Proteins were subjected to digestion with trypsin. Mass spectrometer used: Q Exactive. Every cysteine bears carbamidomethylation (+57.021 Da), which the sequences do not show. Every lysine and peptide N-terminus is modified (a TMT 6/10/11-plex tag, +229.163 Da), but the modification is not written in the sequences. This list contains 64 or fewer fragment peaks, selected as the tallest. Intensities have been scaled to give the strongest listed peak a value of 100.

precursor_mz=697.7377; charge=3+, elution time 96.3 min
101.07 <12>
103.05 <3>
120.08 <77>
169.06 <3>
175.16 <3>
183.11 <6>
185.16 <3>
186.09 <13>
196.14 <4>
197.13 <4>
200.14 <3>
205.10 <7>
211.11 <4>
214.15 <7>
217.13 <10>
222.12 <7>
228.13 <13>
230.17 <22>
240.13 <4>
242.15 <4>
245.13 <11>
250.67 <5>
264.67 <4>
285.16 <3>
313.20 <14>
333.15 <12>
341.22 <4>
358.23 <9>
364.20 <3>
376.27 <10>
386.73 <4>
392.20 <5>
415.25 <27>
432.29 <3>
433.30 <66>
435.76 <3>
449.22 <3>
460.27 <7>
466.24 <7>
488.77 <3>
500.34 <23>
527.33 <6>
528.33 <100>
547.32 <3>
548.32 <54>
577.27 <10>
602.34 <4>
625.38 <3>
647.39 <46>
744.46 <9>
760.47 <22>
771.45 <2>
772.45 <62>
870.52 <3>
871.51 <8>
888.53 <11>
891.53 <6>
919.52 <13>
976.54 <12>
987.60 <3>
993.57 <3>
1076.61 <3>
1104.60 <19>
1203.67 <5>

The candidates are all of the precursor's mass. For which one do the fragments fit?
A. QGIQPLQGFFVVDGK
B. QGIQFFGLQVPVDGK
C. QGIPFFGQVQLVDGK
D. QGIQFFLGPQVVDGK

Answer: C (QGIPFFGQVQLVDGK). Count of matched b and y ions: 7 for A, 8 for B, 16 for C and 7 for D.

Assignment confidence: 99%
Peak labels:
| m/z | ion |
|---|---|
| 376.27 | y1 |
| 433.30 | y2 |
| 548.32 | y3 |
| 647.39 | y4 |
| 760.47 | y5 |
| 888.53 | y6 |
| 987.60 | y7 |
| 358.23 | b1 |
| 415.25 | b2 |
| 528.33 | b3 |
| 625.38 | b4 |
| 772.45 | b5 |
| 919.52 | b6 |
| 976.54 | b7 |
| 1104.60 | b8 |
| 1203.67 | b9 |
| 870.52 | y6-H2O |
| 871.51 | y6-NH3 |
| 435.76 | y6-H2O(2+) |
| 500.34 | a3 |
| 744.46 | a5 |
| 891.53 | a6 |
| 1076.61 | a8 |
| 186.09 | internal GQ |
| 200.14 | internal QV-CO |
| 205.10 | internal FG |
| 214.15 | internal QL-CO |
| 217.13 | internal PF-CO |
| 228.13 | internal QV |
| 242.15 | internal QL |
| 245.13 | internal PF |
| 285.16 | internal GQV |
| 333.15 | internal FGQ |
| 341.22 | internal VQL |
| 392.20 | internal PFF |
| 449.22 | internal PFFG |
| 577.27 | internal PFFGQ |
| 101.07 | Imm-Q |
| 120.08 | Imm-F |
| 230.17 | whole tag |